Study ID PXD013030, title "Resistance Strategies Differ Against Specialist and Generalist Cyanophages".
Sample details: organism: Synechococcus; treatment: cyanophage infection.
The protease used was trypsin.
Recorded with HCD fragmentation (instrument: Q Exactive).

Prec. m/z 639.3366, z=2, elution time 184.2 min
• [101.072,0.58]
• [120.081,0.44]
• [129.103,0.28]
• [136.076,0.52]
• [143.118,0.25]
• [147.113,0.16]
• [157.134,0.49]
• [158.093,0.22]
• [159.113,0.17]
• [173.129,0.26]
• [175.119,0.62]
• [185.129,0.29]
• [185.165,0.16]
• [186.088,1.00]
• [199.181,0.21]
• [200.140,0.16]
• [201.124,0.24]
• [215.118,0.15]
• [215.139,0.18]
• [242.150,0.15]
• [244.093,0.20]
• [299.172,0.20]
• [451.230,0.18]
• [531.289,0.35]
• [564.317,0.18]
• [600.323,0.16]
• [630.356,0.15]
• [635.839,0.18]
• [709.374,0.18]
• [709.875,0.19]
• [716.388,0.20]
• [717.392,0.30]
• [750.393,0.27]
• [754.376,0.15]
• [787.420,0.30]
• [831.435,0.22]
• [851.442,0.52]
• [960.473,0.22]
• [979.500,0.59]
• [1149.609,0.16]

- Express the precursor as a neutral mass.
  1276.659 Da; that is (m/z − 1.00728) times 2.

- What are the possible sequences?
  1. (cam)-AGIQTWLFER (0.85)

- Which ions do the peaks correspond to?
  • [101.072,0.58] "a1"
• [120.081,0.44] "F immonium"
• [129.103,0.28] "none"
• [136.076,0.52] "none"
• [143.118,0.25] "none"
• [147.113,0.16] "none"
• [157.134,0.49] "none"
• [158.093,0.22] "a2"
• [159.113,0.17] "none"
• [173.129,0.26] "none"
• [175.119,0.62] "y1"
• [185.129,0.29] "none"
• [185.165,0.16] "none"
• [186.088,1.00] "b2"
• [199.181,0.21] "none"
• [200.140,0.16] "none"
• [201.124,0.24] "none"
• [215.118,0.15] "none"
• [215.139,0.18] "none"
• [242.150,0.15] "internal IQ"
• [244.093,0.20] "none"
• [299.172,0.20] "b3"
• [451.230,0.18] "y3"
• [531.289,0.35] "none"
• [564.317,0.18] "y4"
• [600.323,0.16] "none"
• [630.356,0.15] "none"
• [635.839,0.18] "none"
• [709.374,0.18] "none"
• [709.875,0.19] "none"
• [716.388,0.20] "none"
• [717.392,0.30] "none"
• [750.393,0.27] "y5"
• [754.376,0.15] "none"
• [787.420,0.30] "none"
• [831.435,0.22] "none"
• [851.442,0.52] "y6"
• [960.473,0.22] "none"
• [979.500,0.59] "y7"
• [1149.609,0.16] "y9"